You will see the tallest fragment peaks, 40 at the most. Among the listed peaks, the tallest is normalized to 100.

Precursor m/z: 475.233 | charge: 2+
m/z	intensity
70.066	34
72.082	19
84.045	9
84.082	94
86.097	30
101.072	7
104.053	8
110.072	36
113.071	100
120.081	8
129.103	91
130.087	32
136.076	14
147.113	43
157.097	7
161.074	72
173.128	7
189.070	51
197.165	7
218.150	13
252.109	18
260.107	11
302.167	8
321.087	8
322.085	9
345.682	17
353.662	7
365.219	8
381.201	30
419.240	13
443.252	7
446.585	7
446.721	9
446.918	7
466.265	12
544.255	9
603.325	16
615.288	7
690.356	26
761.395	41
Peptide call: GMASHTFAK
Match confidence: 99%
Competing matches: nothing close
Modifications: none
Chemical formula: C41H64N12O12S
Calculated mass: 948.4487 Da
Intensity explained: 66%
Cleavages seen: 8 of 8
Measured neutral mass: 948.451 Da
Fragment annotation:
ion	m/z
imm. K-NH3	84.082
imm. M	104.053
imm. H	110.072
imm. F	120.081
y1-H2O	129.103
y1-NH3	130.087
y1	147.113
a2	161.074
b2	189.070
y2	218.150
b3	260.107
y5++	302.167
y6++	345.682
y3	365.219
y7++	381.201
y8++	446.721
y4	466.265
y5	603.325
y6	690.356
y7	761.395

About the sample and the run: Organism of origin: Homo sapiens. The sample: material: glioblastoma cell line cells. The fragmentation method was HCD.